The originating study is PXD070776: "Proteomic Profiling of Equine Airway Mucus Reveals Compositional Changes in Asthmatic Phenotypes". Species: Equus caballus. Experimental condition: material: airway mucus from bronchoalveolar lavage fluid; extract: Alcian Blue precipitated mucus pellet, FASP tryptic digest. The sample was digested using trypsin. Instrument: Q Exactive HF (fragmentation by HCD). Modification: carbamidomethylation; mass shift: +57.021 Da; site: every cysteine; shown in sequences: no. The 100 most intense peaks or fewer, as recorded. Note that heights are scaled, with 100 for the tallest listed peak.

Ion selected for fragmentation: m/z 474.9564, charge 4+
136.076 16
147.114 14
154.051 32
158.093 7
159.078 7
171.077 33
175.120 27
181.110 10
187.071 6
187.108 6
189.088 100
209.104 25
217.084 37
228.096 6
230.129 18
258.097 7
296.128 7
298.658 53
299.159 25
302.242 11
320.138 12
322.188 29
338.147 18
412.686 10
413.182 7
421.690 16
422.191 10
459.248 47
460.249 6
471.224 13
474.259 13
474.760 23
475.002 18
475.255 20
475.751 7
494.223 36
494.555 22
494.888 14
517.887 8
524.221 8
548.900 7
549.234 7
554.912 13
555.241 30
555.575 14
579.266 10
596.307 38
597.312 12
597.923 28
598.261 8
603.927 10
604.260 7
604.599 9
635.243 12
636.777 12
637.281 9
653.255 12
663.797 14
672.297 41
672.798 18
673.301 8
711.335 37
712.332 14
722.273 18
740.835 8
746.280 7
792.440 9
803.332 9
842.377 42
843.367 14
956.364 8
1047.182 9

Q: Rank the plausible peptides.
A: {"SEEAHADESVMDHHFR": "almost certain, 99%"}

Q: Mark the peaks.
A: 189.088: a_2; 298.658: y_4^2+; 459.248: y_3; 842.377: y_6; 672.297: y_11^2+; 596.307: y_4; 217.084: b_2; 711.335: y_5; 494.223: y_12^3+; 322.188: y_2; 175.120: y_1; 209.104: int AH; 299.159: y_4^2+ isotope; 494.555: y_12^3+ isotope; 672.798: y_11^2+ isotope; 338.147: int EAH; 722.273: b_7-18; 230.129: y_3^2+; 421.690: y_6^2+; 494.888: y_12^3+ 2nd isotope; 712.332: y_5 isotope; 471.224: y_7^2+; 636.777: y_10^2+; 320.138: int EAH-18; 597.312: y_4 isotope; 579.266: y_9^2+; 412.686: y_6-18^2+; 181.110: int AH-28; 603.927: y_15^3+; 422.191: y_6^2+ isotope; 637.281: y_10^2+ isotope; 604.599: y_15^3+ 2nd isotope; 673.301: y_11^2+ 2nd isotope; 740.835: y_12^2+; 956.364: b_9; 413.182: y_6-17^2+; 159.078: int AD-28; 158.093: y_1-17; 604.260: y_15^3+ isotope; 187.071: int AD; 460.249: y_3 isotope; 187.108: int SV

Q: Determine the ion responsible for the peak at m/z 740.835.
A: m/z 740.835 is due to y_12^2+, that is, the last 12 residues (HADESVMDHHFR), charge 2+.

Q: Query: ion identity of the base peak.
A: The identity of the m/z 189.088 peak is a_2: the first 2 residues (SE), charge 1+, minus CO.